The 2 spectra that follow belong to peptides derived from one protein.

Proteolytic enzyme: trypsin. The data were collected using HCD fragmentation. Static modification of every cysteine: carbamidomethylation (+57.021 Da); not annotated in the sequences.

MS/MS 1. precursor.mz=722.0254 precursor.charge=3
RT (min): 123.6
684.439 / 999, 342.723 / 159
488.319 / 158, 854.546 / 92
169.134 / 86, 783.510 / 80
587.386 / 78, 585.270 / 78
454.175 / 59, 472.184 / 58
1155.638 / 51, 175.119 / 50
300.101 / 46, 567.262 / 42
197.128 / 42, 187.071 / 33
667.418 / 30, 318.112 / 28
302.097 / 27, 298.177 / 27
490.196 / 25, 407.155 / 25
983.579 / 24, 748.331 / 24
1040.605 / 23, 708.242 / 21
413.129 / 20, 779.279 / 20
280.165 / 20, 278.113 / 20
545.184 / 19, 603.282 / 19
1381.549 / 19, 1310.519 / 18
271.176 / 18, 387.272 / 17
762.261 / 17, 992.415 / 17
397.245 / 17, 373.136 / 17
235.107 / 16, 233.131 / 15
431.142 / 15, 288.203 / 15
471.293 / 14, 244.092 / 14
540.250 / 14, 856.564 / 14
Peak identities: y1 +R (175.119); y2 +L (288.203); y3 +V (387.272); y4 +T (488.319); y5 +V (587.386); y6 +P (684.439); y6^2+ (342.723); y7 +V (783.510); y8 +A (854.546); y9 +E (983.579); y10 +G (1040.605); y11 +N(+0.98) (1155.638); b2 +EG (187.071); b3 +M (318.112); b5 +AT (490.196); b6 +I (603.282); b12 (1310.519); b13 +A (1381.549); y2-NH3 (271.176); y4-NH3 (471.293); y6-NH3 (667.418); b3-H2O (300.101); b5-H2O (472.184); b6-H2O (585.270); b7-H2O (748.331); int. VP-CO (169.134); int. VP (197.128); int. NE (244.092); int. YN (278.113); int. PVT-H2O (280.165); int. PVT (298.177); int. EN(+0.98)G (302.097); int. N(+0.98)GEA (373.136); int. VPVT (397.245); int. YNE (407.155); int. EN(+0.98)GE (431.142)
ID: EGMATIYNEN(+0.98)GEAVPVTVLR 98%

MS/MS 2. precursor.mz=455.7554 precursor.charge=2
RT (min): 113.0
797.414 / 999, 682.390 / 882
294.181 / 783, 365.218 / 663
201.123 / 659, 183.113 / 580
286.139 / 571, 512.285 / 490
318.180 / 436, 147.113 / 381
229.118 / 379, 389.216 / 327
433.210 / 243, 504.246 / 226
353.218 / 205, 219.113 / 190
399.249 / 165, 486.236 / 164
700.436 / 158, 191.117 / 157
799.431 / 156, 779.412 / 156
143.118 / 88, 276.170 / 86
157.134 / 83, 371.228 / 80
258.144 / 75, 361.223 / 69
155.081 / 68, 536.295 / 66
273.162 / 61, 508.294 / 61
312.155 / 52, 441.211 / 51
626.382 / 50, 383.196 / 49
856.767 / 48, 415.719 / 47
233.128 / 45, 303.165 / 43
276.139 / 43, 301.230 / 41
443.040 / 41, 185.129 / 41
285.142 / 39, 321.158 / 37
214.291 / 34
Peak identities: y1 +K (147.113); y2 +F (294.181); y3 +A (365.218); y4 +F (512.285); y6 +GL (682.390); y7 +N(+0.98) (797.414); b2 +LN(+0.98) (229.118); b3 +G (286.139); y2-H2O (276.170); a2 (201.123); a3 (258.144); int. FA-CO (191.117); int. FA (219.113); int. GLF (318.180); int. GLFA (389.216); int. N(+0.98)GLF (433.210)
ID: LN(+0.98)GLFAFK 99%

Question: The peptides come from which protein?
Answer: Large ribosomal subunit protein uL3 (rplC, Q6MJ15, Bdellovibrio bacteriovorus).

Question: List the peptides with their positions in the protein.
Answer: LNGLFAFK (15-22), EGMATIYNENGEAVPVTVLR (23-42).

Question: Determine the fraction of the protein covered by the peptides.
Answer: Sequence coverage: 28/220 residues, 13%.